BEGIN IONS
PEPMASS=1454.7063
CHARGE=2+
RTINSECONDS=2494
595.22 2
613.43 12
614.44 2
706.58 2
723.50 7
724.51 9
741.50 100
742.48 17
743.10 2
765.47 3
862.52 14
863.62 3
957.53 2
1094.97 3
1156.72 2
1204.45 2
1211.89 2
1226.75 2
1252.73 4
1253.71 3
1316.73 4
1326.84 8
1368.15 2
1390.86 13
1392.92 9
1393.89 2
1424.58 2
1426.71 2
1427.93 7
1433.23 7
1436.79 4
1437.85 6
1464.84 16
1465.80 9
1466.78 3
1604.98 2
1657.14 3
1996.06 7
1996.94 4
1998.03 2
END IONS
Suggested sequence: VARFIC[Carbamidomethyl]DIYNPDGTPFEGDPRNNLK
Confidence: 60%
Neutral mass: 2907.398 Da
Peak assignments: y6-H2O at 723.50; y6-NH3 at 724.51; y6 at 741.50; y6 iso1 at 742.48; b7 at 862.52; b7 iso1 at 863.62; b8-H2O at 957.53; b10 at 1252.73; b10 iso1 at 1253.71; y13-H2O at 1426.71; y13-NH3 at 1427.93; a12 at 1436.79; b12 at 1464.84; b12 iso1 at 1465.80; b14-H2O at 1604.98; b17 at 1996.06; b17 iso1 at 1996.94

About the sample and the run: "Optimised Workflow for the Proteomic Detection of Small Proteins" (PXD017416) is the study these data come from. The sample was prepared from Bacillus subtilis subsp. subtilis str. 168. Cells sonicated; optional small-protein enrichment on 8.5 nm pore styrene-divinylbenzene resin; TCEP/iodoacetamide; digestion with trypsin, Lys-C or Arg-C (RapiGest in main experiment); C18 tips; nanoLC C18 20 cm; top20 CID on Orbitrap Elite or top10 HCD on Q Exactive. Recorded for this sample: strain: 168 trp+; material: cells (intracellular proteins); extract: Lys-C digest; method: LTQ Orbitrap Elite, CID. Proteolysis: trypsin. The technique used to fragment the peptides was CID. MS2 resolution: low (0.5 m/z tolerance).